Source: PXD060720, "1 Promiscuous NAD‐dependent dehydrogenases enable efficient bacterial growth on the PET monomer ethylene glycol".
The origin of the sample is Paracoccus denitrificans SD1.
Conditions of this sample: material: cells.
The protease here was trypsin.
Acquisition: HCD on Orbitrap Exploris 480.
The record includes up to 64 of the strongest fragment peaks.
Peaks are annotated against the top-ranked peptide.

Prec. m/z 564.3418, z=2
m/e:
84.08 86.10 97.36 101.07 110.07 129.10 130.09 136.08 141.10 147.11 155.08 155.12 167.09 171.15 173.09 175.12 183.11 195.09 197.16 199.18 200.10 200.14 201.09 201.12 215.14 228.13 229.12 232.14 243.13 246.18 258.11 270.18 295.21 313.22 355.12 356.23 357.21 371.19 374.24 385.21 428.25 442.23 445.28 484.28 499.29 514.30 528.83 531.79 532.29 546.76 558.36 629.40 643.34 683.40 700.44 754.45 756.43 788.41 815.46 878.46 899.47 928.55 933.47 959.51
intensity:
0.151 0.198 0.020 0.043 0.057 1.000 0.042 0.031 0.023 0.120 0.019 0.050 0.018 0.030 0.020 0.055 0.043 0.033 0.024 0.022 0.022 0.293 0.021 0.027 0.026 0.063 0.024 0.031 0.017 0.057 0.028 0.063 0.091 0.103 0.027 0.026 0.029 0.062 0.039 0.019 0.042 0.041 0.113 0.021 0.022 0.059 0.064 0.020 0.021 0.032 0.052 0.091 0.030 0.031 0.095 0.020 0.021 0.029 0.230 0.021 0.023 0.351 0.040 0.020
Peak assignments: y_1 (147.11), y_2 (246.18), y_3 (374.24), y_4 (445.28), y_5 (558.36), y_6 (629.40), y_7 (700.44), y_8 (815.46), y_9 (928.55), b_2 (200.14), b_3 (313.22), b_4 (428.25), b_5 (499.29), b_7 (683.40), b_8 (754.45), y_1-H2O (129.10), y_1-NH3 (130.09), y_3-H2O (356.23), y_3-NH3 (357.21), b_2-NH3 (183.11), b_3-H2O (295.21), internal AQ (200.10), internal LD-CO (201.12), internal QV (228.13), internal LD (229.12), internal DAA (258.11), internal LDAA (371.19), imm K-NH3 (84.08), imm L/I (86.10), imm Q (101.07)
What it could be: {"AKLDAAIAQVK": "high"}
Molecular formula: C50H90N14O15; Calculated mass: 1126.6710 Da; Share of listed intensity explained: 77%; Bond coverage: 9 of 10; Protein: 3-hydroxy-D-aspartate aldolase (bhcC, A1B8Z1); Protein positions: 207-217; Taxon: Paracoccus denitrificans; Precursor neutral mass: 1126.669 Da; Stretches of unproven order: A1-K2